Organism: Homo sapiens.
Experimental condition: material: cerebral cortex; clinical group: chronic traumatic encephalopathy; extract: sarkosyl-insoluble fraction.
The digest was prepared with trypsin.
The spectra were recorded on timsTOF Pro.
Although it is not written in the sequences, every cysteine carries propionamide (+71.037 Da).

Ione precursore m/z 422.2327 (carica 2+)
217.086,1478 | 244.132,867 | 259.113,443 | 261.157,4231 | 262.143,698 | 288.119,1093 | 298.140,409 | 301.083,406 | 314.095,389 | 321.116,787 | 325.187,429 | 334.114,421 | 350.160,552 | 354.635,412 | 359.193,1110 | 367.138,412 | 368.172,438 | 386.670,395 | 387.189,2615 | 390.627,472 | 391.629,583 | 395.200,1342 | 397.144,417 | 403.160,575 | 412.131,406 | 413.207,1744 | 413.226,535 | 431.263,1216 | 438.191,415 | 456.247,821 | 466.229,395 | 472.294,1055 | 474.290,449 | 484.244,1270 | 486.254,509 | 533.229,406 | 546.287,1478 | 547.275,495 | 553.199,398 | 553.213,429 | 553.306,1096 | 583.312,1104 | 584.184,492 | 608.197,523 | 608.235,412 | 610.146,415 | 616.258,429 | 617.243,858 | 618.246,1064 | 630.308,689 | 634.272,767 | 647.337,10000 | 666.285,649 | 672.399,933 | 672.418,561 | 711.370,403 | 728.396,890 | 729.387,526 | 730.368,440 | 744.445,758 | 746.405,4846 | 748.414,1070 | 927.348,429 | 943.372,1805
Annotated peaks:
244.13 → y2-NH3
261.16 → y2
288.12 → TDA internal
387.19 → VTDA internal
395.20 → b4-H2O
413.21 → b4
413.23 → p-H2O^2+
431.26 → y4
456.25 → a5
466.23 → b5-H2O
484.24 → b5
546.29 → y5
583.31 → b6
630.31 → y6-NH3
647.34 → y6
728.40 → y7-H2O
729.39 → y7-NH3
746.41 → y7
First choice: PVTDAVNK
Certainty: 99%
Formula: C36H62N10O13; Monoisotopic mass: 842.4498 Da; Precursor mass error: +1.3 ppm; Share of listed intensity explained: 56%; Protein's organism: Homo sapiens; Cleavage: one end was not made by the enzyme; Order not fixed by the main ion series: N7-K8